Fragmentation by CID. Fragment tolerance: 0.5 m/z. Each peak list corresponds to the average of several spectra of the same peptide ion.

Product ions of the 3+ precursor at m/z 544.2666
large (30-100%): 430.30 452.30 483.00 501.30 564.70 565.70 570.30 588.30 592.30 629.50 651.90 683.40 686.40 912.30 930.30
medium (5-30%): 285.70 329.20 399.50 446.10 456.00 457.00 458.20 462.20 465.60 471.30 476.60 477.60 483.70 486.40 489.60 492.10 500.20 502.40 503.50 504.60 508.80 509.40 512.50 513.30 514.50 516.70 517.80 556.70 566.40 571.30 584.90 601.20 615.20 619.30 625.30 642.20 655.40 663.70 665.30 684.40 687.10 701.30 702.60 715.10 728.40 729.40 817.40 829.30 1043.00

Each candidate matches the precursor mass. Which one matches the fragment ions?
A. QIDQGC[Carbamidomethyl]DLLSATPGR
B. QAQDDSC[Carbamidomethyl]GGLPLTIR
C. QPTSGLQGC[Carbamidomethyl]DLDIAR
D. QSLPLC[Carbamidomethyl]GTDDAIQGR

Candidate A. How many b and y ions does each candidate match? 10 for A, 2 for B, 2 for C and 2 for D.

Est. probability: 99%
Annotation: [(329.20, "y(3)"), (430.30, "y(4)"), (465.60, "y(9)²⁺ or b(8)²⁺"), (501.30, "y(5)"), (513.30, "b(9)-H2O²⁺"), (588.30, "y(6)"), (592.30, "b(11)-H2O²⁺"), (601.20, "b(11)²⁺"), (651.90, "b(12)²⁺"), (817.40, "b(7)"), (930.30, "b(8)")]